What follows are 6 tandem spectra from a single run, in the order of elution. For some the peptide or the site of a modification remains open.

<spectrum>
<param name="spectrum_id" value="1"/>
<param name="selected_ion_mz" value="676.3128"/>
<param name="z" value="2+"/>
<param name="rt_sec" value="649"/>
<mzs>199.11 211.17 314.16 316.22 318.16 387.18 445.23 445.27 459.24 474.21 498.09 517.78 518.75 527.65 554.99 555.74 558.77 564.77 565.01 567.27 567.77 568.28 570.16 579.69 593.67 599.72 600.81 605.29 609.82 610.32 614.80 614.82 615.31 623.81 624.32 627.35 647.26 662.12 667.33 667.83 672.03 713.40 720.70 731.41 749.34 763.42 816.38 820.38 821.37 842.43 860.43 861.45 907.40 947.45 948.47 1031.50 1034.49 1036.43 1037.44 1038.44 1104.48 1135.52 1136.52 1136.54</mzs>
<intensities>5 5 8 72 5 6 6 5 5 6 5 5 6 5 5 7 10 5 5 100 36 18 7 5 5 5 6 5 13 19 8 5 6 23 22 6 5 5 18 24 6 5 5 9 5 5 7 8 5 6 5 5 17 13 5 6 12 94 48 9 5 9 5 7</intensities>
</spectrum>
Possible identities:
1. SETSSEKSAEPLS (prob. 0.99)
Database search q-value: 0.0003 | Observed mass: 1350.611 Da | Stretches of unproven order: S1-E2, S8-A9, L12-S13
Fragment assignments: b2-H2O 199.11; y3 316.22; b3 318.16; b4-H2O 387.18; y4 445.23; y10++ 517.78; b11++ 567.27; b12++ or y12-H2O++ 623.81; parent-H2O++ 667.33; y7-H2O 713.40; y7 731.41; b7 749.34; y8-H2O 842.43; y8 860.43; b9 907.40; y9 947.45; y9 isotope 948.47; y10 1034.49; b10 1036.43; b10 isotope 1037.44; y11 1135.52; y11 isotope 1136.52

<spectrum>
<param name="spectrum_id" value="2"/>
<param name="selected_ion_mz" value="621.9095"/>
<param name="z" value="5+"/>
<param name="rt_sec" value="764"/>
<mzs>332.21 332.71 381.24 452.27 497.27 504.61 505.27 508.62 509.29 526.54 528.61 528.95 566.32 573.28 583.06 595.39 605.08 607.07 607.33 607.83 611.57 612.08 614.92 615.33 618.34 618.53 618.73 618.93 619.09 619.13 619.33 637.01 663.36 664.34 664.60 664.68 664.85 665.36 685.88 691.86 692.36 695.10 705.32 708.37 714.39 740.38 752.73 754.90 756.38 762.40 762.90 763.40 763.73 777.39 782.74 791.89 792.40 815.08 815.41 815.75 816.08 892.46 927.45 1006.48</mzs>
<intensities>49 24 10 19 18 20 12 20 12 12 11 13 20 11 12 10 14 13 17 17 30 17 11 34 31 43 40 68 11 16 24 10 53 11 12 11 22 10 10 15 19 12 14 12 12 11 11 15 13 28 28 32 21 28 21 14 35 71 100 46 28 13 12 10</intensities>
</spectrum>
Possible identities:
1. STDKGESLGIKHEEAPGHRPTTNPNASKF (prob. 0.99)
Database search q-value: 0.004 | Observed mass: 3104.511 Da | Stretches of unproven order: S1-E6, G9-E13, P16-T22, S27-F29
Fragment assignments: y6++ 332.21; y3 381.24; y4 452.27; y5 566.32; b6 618.34; y6 663.36; y6 isotope 664.34; b13++ 691.86; b7 705.32; b14++ 756.38; y14++ 762.40; y21+++ 763.40; y7 777.39; b15++ 791.89; b23+++ 815.41

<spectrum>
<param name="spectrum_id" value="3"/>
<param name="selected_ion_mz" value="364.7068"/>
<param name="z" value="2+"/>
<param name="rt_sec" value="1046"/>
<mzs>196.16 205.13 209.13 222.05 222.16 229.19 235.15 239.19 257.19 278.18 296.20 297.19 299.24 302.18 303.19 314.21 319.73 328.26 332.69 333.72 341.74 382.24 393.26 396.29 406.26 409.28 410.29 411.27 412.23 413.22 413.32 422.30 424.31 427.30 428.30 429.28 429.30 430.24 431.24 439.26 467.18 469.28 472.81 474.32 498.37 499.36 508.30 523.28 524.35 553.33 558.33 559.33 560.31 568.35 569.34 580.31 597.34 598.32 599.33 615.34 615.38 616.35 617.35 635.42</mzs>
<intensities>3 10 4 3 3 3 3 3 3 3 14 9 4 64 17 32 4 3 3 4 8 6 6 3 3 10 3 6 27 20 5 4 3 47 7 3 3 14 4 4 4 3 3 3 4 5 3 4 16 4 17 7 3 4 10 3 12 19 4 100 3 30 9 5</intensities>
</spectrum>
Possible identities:
1. IGAGKPW (prob. 0.99)
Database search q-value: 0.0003 | Observed mass: 727.399 Da | Stretches of unproven order: A3-G4
Fragment assignments: y1 205.13; b4 299.24; y2 302.18; b5-H2O 409.28; y3-H2O 412.23; b5 427.30; b5 isotope 428.30; y3 430.24; y3 isotope 431.24; b6 524.35; y5 558.33; y5 isotope 559.33; y6-H2O 597.34; y6-NH3 598.32; y6-NH3 isotope 599.33; y6 615.34

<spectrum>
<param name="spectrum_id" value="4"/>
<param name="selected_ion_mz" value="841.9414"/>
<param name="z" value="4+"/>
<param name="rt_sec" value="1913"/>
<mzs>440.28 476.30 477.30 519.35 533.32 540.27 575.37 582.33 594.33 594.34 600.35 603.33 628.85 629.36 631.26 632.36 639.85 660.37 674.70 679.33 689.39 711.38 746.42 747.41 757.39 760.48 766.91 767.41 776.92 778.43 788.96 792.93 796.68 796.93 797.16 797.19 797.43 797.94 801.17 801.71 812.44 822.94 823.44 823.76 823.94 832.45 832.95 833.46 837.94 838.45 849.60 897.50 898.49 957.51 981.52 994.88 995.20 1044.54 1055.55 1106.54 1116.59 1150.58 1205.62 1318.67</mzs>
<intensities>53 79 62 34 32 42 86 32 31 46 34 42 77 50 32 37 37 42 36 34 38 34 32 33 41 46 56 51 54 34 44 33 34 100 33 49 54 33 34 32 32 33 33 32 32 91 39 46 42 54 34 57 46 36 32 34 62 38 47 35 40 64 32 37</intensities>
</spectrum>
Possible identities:
1. [Acetyl]-ASGNARIGKPAPDFKATAVVDGAFKEVKLSDY (prob. 0.35)
2. something else (prob. 0.65)
Observed mass: 3363.736 Da
Fragment assignments: b16++ 812.44; b9 897.50; y8 981.52; y19++ 1044.54; y21++ 1150.58

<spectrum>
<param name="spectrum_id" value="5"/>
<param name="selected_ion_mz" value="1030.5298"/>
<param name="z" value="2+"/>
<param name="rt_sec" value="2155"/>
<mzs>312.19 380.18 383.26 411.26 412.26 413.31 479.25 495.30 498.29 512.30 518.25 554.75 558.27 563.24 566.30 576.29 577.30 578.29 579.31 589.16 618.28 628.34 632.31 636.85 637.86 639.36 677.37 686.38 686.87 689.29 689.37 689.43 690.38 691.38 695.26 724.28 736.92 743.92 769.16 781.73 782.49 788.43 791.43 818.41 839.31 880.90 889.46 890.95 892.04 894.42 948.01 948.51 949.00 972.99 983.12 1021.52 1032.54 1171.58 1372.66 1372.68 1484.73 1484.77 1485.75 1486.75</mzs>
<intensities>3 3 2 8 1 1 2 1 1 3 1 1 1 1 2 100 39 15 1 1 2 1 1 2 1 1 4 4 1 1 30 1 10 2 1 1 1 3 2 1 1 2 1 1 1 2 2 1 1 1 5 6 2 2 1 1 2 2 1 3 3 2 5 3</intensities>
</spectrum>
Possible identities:
1. VILAKGAEEMETVIPVDVM[Oxidation] (prob. 0.90)
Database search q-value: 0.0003 | Observed mass: 2059.045 Da | Stretches of unproven order: V1-E11, P15-V16, D17-V18
Fragment assignments: y3 380.18; y5 576.29; y5 isotope 577.30; b12++ 636.85; b13-H2O++ 677.37; b13++ 686.38; y6 689.37; y7 788.43; b18++ 948.01; b11 1171.58; b14 1484.73

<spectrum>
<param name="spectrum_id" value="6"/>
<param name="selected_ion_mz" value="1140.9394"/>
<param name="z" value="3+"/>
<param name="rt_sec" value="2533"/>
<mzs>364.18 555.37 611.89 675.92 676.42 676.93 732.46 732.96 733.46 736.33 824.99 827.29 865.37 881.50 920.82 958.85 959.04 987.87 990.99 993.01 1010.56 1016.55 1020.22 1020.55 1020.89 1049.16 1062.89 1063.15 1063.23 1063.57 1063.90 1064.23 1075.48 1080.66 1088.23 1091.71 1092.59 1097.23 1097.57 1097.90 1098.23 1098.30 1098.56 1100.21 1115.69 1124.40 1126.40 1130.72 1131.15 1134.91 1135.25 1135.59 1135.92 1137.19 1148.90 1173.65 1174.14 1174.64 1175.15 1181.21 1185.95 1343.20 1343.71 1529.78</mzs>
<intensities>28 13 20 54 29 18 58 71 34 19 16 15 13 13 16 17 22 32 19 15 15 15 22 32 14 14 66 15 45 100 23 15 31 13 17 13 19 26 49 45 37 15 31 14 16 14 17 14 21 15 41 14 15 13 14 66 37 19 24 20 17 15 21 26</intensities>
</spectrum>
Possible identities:
1. KKIIPTLEEGLQLPSPTATSQLPLESDAVECL (prob. 0.90)
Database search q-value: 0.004 | Observed mass: 3419.796 Da | Stretches of unproven order: K1-G10, P14-A18, T19-L22, P23-L24, S26-V29
Fragment assignments: y3 364.18; b10++ 555.37; b11++ 611.89; b12++ 675.92; b13++ 732.46; y7 736.33; y8 865.37; b18++ 959.04; b29+++ 1020.22; b30+++ 1062.89; y10 1075.48; b10-NH3 1092.59; b31+++ 1097.57; parent-H2O+++ 1135.25; b22++ 1173.65; b25++ 1343.71; b29++ 1529.78

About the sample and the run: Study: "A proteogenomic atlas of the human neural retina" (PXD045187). The sample is from Homo sapiens. Proteogenomic atlas of the healthy human neural retina, combining long-read RNA sequencing, whole-genome sequencing and shotgun proteomics to find novel transcript and protein isoforms. Neural retina from three donors without visual impairment was digested with several proteases to maximise coverage and searched against a custom database of predicted novel open reading frames. The digesting enzyme was chymotrypsin. The experiment used timsTOF Pro 2 as its mass spectrometer. Expect fragment mass errors of up to 0.5 m/z.